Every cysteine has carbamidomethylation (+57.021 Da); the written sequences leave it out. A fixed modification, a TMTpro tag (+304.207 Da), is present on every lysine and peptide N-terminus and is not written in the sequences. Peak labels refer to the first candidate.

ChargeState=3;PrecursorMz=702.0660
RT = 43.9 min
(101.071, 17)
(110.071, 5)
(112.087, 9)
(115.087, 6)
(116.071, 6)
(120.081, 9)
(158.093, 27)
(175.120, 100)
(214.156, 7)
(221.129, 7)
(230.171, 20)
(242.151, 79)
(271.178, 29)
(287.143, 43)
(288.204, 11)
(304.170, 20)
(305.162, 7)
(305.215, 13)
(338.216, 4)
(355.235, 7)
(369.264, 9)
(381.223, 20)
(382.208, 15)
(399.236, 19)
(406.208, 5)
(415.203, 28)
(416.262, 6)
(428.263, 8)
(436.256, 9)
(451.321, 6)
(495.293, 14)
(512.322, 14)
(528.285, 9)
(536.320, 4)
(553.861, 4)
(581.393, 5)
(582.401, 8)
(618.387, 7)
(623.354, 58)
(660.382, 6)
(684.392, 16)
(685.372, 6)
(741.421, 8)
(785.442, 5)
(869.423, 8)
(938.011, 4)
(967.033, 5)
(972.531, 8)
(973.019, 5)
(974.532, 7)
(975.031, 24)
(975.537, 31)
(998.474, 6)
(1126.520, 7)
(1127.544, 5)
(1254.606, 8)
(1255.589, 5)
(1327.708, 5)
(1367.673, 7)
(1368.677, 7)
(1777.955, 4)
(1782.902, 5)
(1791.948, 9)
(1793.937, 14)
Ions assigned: y1 +R = 175.120, y4 +LTF = 536.320, y5 +S = 623.354, y7 +MD = 869.423, y8 +E = 998.474, y9 +Q = 1126.520, y11 +LQ = 1367.673, b1^2 +K = 369.264, b4^2 +LQQ = 553.861, b5^2 +E = 618.387, b7^2 +MD = 741.421, y1-NH3 = 158.093, y2-NH3 = 305.162, y3-NH3 = 406.208, Imm-Q = 101.071, Imm-R-NH3 = 112.087, Imm-F = 120.081, intact tag = 305.215, y11 isotope = 1368.677
Peptide call: KLQQEMDSLTFR
Posterior probability: 0.99
Runners-up: nothing close
Modifications: only the fixed ones
Calculated monoisotopic mass: 2103.1644 Da
Precursor mass error: +5.6 ppm
Share of listed intensity explained: 35%
Bond coverage: 7 of 11
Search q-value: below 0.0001
Source protein: Protein phosphatase 1 regulatory subunit 21 (Ppp1r21, Q3TDD9)
Residues: 54-65
Protein's organism: Mus musculus
Neutral mass: 2103.176 Da

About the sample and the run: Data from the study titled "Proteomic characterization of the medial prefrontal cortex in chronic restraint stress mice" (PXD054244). The sample is from Mus musculus. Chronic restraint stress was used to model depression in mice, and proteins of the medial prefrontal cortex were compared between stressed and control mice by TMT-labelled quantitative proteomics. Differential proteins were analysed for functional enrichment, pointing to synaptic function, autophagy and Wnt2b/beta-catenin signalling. The sample: material: medial prefrontal cortex. The digestion used trypsin. The spectra were recorded on Orbitrap Fusion Lumos.